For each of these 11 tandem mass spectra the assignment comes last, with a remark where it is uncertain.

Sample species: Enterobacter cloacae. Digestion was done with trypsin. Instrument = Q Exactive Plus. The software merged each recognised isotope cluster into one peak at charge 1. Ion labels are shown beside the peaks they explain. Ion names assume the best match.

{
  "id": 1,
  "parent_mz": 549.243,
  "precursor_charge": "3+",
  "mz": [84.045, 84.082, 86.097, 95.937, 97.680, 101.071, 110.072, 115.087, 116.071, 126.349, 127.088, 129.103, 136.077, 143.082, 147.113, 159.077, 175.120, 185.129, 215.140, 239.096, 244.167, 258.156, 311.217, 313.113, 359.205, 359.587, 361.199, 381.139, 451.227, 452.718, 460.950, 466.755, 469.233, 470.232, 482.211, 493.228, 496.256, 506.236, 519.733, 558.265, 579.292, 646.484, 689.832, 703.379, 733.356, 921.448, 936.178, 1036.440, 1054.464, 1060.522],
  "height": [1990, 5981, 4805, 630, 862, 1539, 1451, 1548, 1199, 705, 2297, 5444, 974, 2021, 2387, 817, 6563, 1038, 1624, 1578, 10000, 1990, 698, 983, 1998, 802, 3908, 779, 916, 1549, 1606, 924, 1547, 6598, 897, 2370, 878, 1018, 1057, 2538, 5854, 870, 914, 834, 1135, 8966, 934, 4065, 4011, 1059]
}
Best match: no peptide assigned

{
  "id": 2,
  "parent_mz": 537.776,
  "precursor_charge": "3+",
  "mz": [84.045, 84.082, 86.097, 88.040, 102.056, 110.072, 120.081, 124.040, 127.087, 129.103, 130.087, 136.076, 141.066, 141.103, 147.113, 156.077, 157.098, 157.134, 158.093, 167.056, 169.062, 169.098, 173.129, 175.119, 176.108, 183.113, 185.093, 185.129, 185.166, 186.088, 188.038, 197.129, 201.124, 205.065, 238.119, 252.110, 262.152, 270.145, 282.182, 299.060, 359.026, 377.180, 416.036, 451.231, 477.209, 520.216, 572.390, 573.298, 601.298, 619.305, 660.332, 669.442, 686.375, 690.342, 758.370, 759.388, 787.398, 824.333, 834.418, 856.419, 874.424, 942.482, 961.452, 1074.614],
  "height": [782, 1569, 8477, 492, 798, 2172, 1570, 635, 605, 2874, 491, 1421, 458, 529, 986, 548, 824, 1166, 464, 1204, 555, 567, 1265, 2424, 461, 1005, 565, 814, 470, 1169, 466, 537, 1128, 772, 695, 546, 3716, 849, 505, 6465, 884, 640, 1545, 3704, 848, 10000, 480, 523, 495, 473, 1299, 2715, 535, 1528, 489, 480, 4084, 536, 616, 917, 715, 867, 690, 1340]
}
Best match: none found

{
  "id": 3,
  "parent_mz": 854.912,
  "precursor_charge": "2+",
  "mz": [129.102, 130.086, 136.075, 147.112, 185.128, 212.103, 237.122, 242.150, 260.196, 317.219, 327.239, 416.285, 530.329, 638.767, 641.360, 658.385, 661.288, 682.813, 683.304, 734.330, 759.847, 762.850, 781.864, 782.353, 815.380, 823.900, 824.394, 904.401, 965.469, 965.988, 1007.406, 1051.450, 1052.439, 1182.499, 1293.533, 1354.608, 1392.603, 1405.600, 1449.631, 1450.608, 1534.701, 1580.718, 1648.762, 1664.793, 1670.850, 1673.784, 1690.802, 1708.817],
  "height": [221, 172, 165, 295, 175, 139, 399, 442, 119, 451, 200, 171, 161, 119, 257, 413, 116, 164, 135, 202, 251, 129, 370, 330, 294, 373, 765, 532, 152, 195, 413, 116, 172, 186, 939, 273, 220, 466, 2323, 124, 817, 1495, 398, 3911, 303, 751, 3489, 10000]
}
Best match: unassigned

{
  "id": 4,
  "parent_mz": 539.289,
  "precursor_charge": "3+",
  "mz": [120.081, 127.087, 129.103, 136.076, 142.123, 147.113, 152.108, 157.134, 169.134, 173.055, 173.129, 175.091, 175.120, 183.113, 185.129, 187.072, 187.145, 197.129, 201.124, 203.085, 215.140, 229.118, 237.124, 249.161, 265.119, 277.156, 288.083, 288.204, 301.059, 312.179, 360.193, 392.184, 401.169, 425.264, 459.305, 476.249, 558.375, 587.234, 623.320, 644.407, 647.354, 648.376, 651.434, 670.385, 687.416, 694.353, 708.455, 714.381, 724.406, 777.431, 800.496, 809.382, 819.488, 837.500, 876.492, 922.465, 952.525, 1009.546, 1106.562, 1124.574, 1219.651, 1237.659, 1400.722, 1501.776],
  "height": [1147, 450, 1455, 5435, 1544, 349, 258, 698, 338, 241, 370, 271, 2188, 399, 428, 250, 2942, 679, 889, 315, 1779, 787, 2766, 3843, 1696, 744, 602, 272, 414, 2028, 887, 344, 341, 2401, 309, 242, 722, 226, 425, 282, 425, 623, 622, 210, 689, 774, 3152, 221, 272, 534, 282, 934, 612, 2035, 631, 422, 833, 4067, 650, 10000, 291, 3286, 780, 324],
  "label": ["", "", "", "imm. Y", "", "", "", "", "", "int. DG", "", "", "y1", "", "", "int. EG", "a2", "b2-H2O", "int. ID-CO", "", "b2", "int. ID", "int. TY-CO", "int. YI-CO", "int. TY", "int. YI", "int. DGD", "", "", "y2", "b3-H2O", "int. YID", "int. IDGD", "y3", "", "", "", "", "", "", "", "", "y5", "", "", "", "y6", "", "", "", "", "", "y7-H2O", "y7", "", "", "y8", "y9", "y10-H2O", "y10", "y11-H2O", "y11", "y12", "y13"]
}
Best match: ITYIDGDEGILLHR selected as M+1
Probability correct: 90%
Share of listed intensity explained: 77%
Cleavages seen: 12 of 13
Stretches of unproven order: none

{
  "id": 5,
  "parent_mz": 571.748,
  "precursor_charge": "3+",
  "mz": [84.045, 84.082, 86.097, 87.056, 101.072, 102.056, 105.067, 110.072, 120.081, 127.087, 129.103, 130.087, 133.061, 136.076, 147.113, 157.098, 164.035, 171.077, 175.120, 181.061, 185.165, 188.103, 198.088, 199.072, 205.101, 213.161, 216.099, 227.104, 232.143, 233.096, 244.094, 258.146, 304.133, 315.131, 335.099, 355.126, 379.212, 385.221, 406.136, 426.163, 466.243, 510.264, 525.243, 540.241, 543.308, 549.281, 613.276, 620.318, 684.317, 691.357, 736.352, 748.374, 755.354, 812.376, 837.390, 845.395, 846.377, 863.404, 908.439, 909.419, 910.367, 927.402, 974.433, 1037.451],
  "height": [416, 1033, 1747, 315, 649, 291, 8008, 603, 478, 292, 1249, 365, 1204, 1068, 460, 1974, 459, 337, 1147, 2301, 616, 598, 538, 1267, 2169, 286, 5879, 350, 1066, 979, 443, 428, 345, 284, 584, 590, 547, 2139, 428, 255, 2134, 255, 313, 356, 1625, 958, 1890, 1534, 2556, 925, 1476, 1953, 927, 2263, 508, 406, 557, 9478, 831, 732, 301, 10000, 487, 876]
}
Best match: unknown

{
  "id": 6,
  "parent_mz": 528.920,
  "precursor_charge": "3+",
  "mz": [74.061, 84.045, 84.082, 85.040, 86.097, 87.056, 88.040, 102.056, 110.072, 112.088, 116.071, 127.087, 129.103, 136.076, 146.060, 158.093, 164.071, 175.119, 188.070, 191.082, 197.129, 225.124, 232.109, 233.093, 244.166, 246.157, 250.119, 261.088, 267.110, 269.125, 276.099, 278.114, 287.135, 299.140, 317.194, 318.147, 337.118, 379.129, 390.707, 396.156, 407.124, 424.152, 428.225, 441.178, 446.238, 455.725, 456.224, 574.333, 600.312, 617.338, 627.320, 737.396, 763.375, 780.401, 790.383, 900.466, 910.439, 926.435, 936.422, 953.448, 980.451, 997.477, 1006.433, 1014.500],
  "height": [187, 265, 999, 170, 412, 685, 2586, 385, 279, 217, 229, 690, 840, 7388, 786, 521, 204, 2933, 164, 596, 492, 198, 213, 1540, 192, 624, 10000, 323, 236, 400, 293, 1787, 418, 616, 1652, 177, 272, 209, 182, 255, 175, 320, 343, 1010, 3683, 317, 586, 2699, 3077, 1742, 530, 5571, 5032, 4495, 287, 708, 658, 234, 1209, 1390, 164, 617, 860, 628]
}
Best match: unassigned

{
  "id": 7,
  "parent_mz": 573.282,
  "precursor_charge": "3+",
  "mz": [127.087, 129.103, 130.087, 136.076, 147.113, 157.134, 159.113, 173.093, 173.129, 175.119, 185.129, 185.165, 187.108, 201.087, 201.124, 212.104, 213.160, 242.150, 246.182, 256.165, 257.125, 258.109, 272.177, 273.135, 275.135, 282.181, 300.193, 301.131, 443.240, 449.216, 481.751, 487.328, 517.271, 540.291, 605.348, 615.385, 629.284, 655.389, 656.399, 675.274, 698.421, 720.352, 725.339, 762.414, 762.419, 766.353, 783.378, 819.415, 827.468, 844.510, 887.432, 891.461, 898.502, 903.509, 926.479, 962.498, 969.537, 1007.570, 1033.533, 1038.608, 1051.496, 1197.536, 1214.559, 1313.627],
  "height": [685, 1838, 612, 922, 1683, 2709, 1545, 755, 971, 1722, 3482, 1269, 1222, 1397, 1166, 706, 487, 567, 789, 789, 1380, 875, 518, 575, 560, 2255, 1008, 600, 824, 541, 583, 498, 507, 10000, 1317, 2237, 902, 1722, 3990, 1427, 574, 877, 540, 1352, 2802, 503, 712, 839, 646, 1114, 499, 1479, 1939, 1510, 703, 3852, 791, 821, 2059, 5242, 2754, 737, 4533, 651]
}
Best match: not identified

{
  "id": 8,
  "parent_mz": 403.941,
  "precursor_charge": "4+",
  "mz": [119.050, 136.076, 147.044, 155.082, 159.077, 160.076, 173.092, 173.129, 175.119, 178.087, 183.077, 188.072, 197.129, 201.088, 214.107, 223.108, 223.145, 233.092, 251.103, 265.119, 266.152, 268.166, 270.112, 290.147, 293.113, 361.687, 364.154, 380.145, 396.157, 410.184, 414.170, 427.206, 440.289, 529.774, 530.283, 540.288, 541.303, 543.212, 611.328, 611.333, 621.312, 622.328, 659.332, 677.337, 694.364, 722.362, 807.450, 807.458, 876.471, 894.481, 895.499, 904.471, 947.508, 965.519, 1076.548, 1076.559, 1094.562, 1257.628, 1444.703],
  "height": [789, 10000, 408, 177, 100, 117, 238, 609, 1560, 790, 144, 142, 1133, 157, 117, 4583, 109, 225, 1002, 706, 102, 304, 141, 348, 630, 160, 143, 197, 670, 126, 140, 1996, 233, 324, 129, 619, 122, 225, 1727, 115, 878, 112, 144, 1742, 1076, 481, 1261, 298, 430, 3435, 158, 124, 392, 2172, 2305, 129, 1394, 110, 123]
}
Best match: unidentified

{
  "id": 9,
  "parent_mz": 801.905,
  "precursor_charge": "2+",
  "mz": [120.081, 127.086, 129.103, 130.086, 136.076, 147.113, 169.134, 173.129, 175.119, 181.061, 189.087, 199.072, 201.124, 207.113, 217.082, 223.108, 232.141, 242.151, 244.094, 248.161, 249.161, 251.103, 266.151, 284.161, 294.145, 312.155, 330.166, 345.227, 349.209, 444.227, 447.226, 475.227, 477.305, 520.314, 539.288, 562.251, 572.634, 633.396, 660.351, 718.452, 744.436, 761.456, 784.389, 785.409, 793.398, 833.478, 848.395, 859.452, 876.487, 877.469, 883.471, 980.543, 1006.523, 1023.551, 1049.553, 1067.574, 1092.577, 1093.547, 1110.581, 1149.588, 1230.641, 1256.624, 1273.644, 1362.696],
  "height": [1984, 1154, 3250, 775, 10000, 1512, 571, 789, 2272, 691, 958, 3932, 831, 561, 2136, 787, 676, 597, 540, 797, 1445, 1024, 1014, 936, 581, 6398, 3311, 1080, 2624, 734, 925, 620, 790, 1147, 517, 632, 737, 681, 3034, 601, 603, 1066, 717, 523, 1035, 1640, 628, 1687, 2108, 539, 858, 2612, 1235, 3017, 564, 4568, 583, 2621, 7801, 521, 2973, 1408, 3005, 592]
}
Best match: no reliable match

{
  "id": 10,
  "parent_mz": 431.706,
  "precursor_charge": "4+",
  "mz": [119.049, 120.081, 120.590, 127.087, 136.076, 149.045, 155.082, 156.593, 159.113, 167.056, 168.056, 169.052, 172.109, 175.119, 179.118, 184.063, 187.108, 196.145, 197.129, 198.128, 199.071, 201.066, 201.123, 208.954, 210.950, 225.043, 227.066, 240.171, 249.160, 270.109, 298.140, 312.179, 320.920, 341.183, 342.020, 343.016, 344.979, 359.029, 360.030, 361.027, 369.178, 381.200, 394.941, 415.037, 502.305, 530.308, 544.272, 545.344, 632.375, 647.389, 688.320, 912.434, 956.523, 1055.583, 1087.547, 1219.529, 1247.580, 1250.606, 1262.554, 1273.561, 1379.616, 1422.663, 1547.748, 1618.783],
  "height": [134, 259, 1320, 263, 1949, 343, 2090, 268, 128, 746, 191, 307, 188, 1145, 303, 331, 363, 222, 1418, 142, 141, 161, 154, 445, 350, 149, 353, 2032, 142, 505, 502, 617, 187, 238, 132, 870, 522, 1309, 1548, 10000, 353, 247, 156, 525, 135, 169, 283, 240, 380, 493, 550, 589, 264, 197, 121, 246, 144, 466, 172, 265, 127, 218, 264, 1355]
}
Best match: unknown

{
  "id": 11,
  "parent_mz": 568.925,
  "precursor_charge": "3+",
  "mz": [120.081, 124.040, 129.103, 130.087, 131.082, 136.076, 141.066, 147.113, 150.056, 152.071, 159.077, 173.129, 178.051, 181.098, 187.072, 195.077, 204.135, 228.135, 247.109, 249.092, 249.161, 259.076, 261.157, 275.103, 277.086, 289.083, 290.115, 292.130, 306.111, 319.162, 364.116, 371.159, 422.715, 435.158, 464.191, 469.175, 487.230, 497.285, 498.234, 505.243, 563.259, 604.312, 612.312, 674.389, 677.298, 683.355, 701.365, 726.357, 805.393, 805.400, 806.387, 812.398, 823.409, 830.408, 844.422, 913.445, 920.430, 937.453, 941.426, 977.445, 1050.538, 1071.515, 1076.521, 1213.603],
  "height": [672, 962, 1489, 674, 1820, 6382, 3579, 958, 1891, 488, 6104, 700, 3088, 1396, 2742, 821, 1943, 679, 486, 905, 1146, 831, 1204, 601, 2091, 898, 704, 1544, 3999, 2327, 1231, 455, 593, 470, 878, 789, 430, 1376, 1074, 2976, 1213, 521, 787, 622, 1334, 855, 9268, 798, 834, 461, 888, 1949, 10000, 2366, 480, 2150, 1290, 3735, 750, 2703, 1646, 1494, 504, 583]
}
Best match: unknown